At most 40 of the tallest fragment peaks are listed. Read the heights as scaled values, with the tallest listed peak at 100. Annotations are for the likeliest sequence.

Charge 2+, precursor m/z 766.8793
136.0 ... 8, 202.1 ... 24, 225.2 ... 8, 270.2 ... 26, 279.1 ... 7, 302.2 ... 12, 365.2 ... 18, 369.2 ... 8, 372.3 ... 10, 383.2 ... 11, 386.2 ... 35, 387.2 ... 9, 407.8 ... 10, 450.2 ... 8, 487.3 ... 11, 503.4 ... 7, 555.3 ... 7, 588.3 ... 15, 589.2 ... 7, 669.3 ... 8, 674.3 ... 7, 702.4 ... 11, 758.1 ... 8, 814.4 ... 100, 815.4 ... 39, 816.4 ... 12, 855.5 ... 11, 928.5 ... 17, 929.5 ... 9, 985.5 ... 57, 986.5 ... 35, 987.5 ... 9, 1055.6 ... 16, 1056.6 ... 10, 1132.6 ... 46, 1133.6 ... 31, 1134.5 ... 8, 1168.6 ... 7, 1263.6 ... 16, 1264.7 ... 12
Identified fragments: 386.2 = y4; 487.3 = y5; 588.3 = y6; 814.4 = y8; 407.8 = y8^2; 928.5 = y9; 985.5 = y10; 1132.6 = y11; 1263.6 = y12; 270.2 = b3; 369.2 = y4-NH3; 383.2 = b4-H2O; 702.4 = b7-NH3; 758.1 = p-H2O^2; 387.2 = y4+i; 589.2 = y6+i; 815.4 = y8+i; 929.5 = y9+i; 986.5 = y10+i; 1133.6 = y11+i; 1264.7 = y12+i
Peptide call: VGIMFGNPETTPGGR
Match probability: 0.99
Also possible: nothing close
PTMs: none
Chemical formula: C66H105N19O21S
Precursor error: -0.8 ppm
Intensity explained: 72%
Bond coverage: 8 of 14
Protein: Protein RecA (recA, B8I7D2)
Location: 197-211
Observed mass: 1531.744 Da
Order not shown by the fragments: V1-I3, P8-E9, P12-R15

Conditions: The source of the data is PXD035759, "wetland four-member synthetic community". Sample conditions: organism: Ruminiclostridium cellulolyticum + Desulfovibrio vulgaris + Methanospirillum hungatei + Methanosaeta concilii; strain: H10 + Hildenborough + JF-1 + GP6; material: cells (quad-culture cell pellet); medium: modified VM medium with 10 g/L cellulose. Digestion enzyme: trypsin. Recorded with HCD fragmentation (instrument: LTQ Orbitrap Elite). Fragment masses are of low resolution, good to about 0.5 m/z.